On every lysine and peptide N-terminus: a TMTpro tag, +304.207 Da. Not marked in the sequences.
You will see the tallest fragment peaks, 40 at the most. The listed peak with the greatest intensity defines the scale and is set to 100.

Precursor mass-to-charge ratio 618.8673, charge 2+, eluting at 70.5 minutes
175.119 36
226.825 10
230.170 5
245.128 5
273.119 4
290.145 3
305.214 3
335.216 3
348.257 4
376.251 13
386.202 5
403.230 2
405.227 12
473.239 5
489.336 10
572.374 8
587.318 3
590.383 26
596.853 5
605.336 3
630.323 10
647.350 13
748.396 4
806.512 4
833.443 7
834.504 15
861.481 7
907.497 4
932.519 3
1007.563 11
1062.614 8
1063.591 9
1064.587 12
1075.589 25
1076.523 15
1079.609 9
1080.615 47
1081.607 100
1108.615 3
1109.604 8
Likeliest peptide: ALTPFIDR (confidence 0.99)
Mods: only the fixed ones
Theoretical neutral mass: 1235.7199 Da
Backbone bonds with an ion: 6 of 7
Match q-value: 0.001
Neutral mass: 1235.720 Da
Order taken from the database: P4-F5
Fragment ions: y1 = 175.12; y2-NH3 = 273.12; y2 = 290.15; whole tag = 305.21; a1 = 348.26; b1 = 376.25; y3-NH3 = 386.20; y3 = 403.23; internal PFID = 473.24; b2 = 489.34; b3-H2O = 572.37; b3 = 590.38; y5-NH3 = 630.32; y5 = 647.35; y6 = 748.40; a5 = 806.51; b5 = 834.50; y7 = 861.48; b7 = 1062.61

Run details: The protease here was trypsin. Instrument: Orbitrap Fusion Lumos.